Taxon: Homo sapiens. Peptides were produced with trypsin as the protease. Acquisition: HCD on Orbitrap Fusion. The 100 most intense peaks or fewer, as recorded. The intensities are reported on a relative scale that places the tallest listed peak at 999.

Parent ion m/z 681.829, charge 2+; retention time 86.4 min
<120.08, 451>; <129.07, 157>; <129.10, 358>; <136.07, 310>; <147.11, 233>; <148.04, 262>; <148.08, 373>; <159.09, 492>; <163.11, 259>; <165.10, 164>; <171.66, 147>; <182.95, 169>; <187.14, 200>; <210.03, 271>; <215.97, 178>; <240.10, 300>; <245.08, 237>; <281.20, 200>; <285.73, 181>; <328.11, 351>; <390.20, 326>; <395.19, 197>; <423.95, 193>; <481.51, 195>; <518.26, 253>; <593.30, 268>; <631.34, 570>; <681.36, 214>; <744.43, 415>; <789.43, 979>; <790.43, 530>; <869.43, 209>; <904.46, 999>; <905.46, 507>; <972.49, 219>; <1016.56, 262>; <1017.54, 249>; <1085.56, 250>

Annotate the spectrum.
y1 +K at 147.11, y3 +NE at 390.20, y4 +Q at 518.26, y5 +L at 631.34, y6 +L at 744.43, y7 +C(+57.02) at 904.46, y8 +I at 1017.54, b2 +ED at 245.08, y1-H2O at 129.10, b3-H2O at 328.11, y7 isotope at 905.46

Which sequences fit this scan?
EDTIC(+57.02)LLQNEK
Confidence in the match: 99%

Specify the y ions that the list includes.
y1, y3, y4, y5, y6, y7 and y8.

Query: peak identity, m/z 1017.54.
The annotation at m/z 1017.54 is y8, which stands for the last 8 residues (ICLLQNEK), charge 1+.

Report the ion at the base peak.
m/z 904.46 is labelled y7, which refers to the last 7 residues (CLLQNEK), charge 1+.